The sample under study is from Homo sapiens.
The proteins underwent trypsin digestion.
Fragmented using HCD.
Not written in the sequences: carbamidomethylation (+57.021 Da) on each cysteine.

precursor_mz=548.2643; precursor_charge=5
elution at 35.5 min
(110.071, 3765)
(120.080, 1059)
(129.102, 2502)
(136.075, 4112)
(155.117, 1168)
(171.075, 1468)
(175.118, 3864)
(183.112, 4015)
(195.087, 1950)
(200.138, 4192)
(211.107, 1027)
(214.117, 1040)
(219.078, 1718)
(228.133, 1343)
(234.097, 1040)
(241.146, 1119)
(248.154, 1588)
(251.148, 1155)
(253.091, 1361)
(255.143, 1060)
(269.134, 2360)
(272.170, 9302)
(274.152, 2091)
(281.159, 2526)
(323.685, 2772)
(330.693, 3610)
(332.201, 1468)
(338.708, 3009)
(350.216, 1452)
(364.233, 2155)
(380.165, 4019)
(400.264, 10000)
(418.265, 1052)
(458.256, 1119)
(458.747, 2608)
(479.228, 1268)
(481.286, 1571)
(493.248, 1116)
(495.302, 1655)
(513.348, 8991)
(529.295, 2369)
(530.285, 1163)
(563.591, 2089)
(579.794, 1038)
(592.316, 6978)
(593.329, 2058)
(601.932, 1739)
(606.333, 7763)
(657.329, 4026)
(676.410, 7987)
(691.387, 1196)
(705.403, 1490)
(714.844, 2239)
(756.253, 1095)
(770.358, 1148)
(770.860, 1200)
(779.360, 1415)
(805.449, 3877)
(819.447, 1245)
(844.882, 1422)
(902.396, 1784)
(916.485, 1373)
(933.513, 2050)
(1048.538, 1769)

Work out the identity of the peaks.
175.118: y1; 272.170: y2; 400.264: y3; 513.348: y4; 676.410: y5; 338.708: y5²⁺; 805.449: y6; 933.513: y7; 1048.538: y8; 657.329: y10²⁺; 714.844: y11²⁺; 779.360: y12²⁺; 350.216: b3; 592.316: b6; 691.387: b7; 255.143: y2-NH3; 916.485: y7-NH3; 458.256: y7-H2O²⁺; 458.747: y7-NH3²⁺; 579.794: y9-H2O²⁺; 770.358: y12-H2O²⁺; 195.087: internal HG; 200.138: internal QV-CO; 214.117: internal VN; 228.133: internal QV; 253.091: internal DH; 380.165: internal HGGQ; 110.071: imm H; 136.075: imm Y; 770.860: y12-H2O²⁺ iso1

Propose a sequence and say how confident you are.
LVHGGQVNLDM(ox)EDHQDQEYIKPR
ID confidence: 0.99

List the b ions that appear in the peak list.
b3, b6 and b7.

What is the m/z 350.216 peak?
What appears at m/z 350.216 is b3, namely the first 3 residues (LVH), charge 1+.

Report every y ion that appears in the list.
y1, y2, y3, y4, y5, y6, y7, y8, y10, y11 and y12.

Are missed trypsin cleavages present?
Zero missed sites.